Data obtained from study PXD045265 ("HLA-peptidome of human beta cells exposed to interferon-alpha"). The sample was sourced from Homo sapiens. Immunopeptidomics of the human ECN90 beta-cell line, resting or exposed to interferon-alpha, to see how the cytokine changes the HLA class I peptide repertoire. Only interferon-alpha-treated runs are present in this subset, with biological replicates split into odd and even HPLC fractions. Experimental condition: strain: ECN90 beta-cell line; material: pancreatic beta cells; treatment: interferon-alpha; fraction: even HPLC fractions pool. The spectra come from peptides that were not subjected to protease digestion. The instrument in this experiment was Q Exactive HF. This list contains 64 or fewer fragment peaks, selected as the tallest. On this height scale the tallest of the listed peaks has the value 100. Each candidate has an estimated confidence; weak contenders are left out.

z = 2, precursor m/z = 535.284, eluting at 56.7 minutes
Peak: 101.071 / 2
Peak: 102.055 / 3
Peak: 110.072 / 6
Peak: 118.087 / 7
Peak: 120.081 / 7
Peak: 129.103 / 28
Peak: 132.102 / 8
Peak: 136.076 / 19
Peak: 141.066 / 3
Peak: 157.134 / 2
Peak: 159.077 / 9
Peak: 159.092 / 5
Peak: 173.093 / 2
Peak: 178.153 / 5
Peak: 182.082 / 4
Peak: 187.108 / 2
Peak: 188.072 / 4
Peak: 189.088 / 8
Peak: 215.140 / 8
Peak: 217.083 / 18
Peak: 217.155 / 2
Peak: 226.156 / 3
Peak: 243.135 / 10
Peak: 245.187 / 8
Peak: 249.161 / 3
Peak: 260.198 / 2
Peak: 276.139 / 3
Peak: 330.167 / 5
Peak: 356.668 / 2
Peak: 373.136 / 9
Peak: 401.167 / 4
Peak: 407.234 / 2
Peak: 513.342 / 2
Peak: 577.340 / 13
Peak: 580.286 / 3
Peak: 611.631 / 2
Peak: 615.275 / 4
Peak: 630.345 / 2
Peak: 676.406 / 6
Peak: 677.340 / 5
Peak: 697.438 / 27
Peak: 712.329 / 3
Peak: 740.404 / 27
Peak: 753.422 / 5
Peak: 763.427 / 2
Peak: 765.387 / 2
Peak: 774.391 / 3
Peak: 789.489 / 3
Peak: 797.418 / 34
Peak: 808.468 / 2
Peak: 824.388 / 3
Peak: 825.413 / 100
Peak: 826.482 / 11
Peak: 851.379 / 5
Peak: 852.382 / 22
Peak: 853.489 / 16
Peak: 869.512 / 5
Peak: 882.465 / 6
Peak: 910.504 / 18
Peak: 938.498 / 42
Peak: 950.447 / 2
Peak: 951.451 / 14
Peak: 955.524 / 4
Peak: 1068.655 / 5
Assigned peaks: {"y1": 132.10, "y2": 260.20, "y3": 407.23, "y5": 577.34, "y6": 740.40, "y7": 853.49, "b2": 217.08, "b3": 330.17, "y5-CH4SO": 513.34, "y6-CH4SO": 676.41, "y7-CH4SO": 789.49, "a2": 189.09, "immonium E": 102.06, "immonium Y": 136.08}
Top hit: SEIYGLM(+15.99)KI
Confidence: almost certain, 99%
Calculated mass: 1068.5525 Da | Explained intensity: 22% | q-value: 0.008 | Residues the ladder does not order: S1-E2, G5-L6